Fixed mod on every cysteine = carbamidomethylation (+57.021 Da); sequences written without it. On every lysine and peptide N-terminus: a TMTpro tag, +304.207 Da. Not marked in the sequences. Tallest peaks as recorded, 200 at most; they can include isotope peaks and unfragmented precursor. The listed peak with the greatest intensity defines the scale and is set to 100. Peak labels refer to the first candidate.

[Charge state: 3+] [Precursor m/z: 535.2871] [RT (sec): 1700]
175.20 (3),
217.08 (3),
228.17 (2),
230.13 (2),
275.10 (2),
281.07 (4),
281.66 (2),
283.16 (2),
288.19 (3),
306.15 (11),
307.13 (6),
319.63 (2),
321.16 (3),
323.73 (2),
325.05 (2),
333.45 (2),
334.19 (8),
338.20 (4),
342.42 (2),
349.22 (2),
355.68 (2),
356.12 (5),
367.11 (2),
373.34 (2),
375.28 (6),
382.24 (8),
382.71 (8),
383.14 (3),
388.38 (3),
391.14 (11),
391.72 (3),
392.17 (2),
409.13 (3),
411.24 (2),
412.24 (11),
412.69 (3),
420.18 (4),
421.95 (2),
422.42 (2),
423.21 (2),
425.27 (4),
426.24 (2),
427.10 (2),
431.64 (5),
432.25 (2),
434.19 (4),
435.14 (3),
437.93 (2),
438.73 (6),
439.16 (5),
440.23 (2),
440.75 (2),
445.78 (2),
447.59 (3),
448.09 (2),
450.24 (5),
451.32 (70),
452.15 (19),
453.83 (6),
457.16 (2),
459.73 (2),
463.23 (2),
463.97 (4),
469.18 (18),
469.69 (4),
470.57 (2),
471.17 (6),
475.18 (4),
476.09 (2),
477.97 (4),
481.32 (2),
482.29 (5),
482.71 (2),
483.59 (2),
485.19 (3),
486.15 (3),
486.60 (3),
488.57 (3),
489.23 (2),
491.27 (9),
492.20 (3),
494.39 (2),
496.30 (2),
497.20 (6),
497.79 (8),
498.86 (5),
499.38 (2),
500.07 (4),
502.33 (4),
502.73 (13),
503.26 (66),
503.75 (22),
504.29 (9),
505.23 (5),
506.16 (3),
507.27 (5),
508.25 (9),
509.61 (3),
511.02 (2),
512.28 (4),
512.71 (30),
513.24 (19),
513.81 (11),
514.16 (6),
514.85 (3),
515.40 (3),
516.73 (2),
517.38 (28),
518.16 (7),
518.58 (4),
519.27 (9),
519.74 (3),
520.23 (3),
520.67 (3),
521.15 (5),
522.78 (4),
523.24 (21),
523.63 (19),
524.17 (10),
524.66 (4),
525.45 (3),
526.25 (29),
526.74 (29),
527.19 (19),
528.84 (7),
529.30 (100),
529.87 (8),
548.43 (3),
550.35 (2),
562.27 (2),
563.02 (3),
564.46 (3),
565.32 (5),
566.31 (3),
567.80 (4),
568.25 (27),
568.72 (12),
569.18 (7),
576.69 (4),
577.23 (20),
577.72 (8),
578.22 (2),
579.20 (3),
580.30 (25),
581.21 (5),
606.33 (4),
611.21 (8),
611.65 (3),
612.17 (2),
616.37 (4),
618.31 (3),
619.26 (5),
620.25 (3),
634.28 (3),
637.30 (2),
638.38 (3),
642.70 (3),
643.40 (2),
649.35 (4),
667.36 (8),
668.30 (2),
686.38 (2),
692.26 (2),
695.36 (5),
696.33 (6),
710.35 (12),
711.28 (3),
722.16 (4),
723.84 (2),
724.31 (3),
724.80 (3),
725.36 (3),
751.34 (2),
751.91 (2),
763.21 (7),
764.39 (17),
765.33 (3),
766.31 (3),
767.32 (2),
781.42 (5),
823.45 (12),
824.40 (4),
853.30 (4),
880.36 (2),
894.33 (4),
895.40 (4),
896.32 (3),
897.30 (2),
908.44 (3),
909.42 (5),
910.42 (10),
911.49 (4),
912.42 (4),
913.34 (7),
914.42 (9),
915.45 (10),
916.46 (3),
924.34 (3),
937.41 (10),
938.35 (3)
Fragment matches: 451.32 -> y1 +K | 580.30 -> y2 +E | 667.36 -> y3 +S | 334.19 -> y3++ | 781.42 -> y4 +N | 391.14 -> y4++ | 710.35 -> b3 +M(ox)EE | 823.45 -> b4 +L | 412.24 -> b4++ | 937.41 -> b5 +N | 469.18 -> b5++ | 513.24 -> b6++ +S | 764.39 -> y4-NH3 | 503.26 -> y6-H2O++ | 577.23 -> b7++ or y7++ | 529.30 -> prec-H2O+++ | 452.15 -> y1 isotope | 668.30 -> y3 isotope | 711.28 -> b3 isotope | 765.33 -> y4-NH3 isotope | 824.40 -> b4 isotope | 938.35 -> b5 isotope
Best match: M(ox)EELNSEK (0.99)
Chemical formula: C55[13C]14H116N12[15N]4O24S
Calculated monoisotopic mass: 1602.8420 Da
Precursor mass error: -1.6 ppm
Intensity explained: 33%
Backbone bonds with an ion: 5 of 7
Taxon: Homo sapiens

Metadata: Biological source: Homo sapiens. Ramos cells treated with competitors (50 µM, 3 h) then alkyne probes (10 µM, 1 h); lysate click-conjugated to biotin-azide, streptavidin-enriched, on-bead trypsin digest, TMT labelled, fractionated; C18 nanoLC, Orbitrap MS3-based TMT quantification. Experimental condition: strain: Ramos; material: cells; extract: streptavidin enrichment of probe-labelled proteins (protein-directed ABPP); method: TMT multiplex, MS3, Orbitrap; multiplexed conditions: DMSO or competitors FWG-1A, FWG-1B, FWG-2A, FWG-2B (50 µM, 3 h) followed by alkyne probes FWG-3A, FWG-3B, FWG-4A, FWG-4B (10 µM, 1 h); fraction: 04. The enzyme used for digestion was trypsin. The experiment used CID for fragmentation. Fragments were measured at unit resolution, so match them within 0.5 m/z.